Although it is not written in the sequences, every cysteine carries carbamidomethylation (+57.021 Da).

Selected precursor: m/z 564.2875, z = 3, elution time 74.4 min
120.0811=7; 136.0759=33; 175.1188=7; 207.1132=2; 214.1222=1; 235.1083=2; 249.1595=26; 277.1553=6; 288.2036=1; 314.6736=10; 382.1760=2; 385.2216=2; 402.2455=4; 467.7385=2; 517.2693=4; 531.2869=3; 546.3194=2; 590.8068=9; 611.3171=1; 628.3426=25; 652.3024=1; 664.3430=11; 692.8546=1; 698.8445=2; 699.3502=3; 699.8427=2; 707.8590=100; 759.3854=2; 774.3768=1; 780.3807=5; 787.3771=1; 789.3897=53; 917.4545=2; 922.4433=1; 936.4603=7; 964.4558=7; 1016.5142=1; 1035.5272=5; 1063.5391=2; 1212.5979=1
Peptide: no peptide assigned

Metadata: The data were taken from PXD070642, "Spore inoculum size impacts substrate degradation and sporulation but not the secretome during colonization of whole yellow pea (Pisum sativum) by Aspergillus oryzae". Organisms in this study: Lathyrus oleraceus and Aspergillus oryzae RIB40. Sample details: material: aqueous extract of colonized pea; time: 7 days; medium: whole yellow pea (solid-state fermentation). The digesting enzyme was trypsin. For these measurements the instrument was Orbitrap Exploris 480.